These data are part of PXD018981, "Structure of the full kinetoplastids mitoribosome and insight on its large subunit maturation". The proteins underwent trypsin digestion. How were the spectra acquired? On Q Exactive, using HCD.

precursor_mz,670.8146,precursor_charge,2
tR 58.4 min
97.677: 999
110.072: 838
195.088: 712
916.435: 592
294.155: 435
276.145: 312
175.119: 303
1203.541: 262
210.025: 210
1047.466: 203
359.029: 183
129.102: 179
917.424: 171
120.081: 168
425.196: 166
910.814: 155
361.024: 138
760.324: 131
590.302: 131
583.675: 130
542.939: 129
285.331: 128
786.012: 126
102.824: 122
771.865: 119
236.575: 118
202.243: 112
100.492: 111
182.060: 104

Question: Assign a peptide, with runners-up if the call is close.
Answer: HGVMPNDAALC(+57.02)R - very strong, 99%

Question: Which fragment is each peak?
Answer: y(1) = 175.12, y(5) = 590.30, y(8) = 916.44, y(9) = 1047.47, y(11) = 1203.54, b(2) = 195.09, b(3) = 294.16, b(4) = 425.20, b(3)-H2O = 276.15, immonium H = 110.07

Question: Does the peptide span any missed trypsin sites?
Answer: No missed cleavages.

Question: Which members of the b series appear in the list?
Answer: b2, b3 and b4.

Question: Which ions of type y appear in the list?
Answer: y1, y5, y8, y9 and y11.